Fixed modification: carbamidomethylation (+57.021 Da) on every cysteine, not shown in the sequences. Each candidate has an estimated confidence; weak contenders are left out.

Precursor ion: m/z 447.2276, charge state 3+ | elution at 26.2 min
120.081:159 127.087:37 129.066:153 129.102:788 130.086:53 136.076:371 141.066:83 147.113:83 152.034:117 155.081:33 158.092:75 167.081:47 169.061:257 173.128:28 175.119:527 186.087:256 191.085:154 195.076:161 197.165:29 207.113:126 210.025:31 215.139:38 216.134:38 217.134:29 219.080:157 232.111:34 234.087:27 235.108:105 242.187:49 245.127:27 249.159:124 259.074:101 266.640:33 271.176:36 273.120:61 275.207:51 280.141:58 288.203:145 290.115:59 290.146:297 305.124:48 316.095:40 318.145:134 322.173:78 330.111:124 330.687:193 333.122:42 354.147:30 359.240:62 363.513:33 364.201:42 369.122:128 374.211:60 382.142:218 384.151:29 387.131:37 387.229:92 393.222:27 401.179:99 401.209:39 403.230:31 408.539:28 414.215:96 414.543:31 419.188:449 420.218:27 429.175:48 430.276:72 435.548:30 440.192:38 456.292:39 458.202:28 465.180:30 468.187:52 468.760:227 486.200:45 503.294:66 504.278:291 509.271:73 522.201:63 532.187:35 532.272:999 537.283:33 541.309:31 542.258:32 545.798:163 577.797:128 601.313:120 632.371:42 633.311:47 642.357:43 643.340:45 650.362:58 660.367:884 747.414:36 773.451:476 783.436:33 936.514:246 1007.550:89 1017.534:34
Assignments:
175.119 y1
290.146 y2
419.188 y3
532.272 y4
266.640 y4++
660.367 y5
330.687 y5++
773.451 y6
387.229 y6++
936.514 y7
468.760 y7++
1007.550 y8
504.278 y8++
577.797 y9++
186.087 b2
333.122 b3
273.120 y2-NH3
401.179 y3-H2O
642.357 y5-H2O
643.340 y5-NH3
322.173 y5-NH3++
545.798 y9-CH4SO++
633.311 y10-NH3++
169.061 b2-NH3
316.095 b3-NH3
387.131 b4-NH3
158.092 a2
305.124 a3
191.085 internal-M(ox)A-CO
207.113 internal-AY-CO
219.080 internal-M(ox)A
235.108 internal-AY
242.187 internal-IK
382.142 internal-M(ox)AY
136.076 Imm-Y
Putative peptide: GQM(ox)AYIKLEDR [99%]
Molecular formula: C57H94N16O19S
Calculated mass: 1338.6602 Da
Precursor error: +0.6 ppm
Bonds covered: 9 of 10
Source protein: Adaptin ear-binding coat-associated protein 2 (NECAP2, Q9NVZ3)
Location: 52-62
Taxon: Homo sapiens
Observed mass: 1338.661 Da

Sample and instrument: The sample was taken from Homo sapiens. Recorded for this sample: clinical group: histologically normal; time: fetal; material: heart; extract: basic reversed-phase peptide fractionation; method: basic reversed-phase fractionation, LTQ Orbitrap Elite; fraction: 21. Proteins were subjected to digestion with trypsin. Fragmentation method: HCD.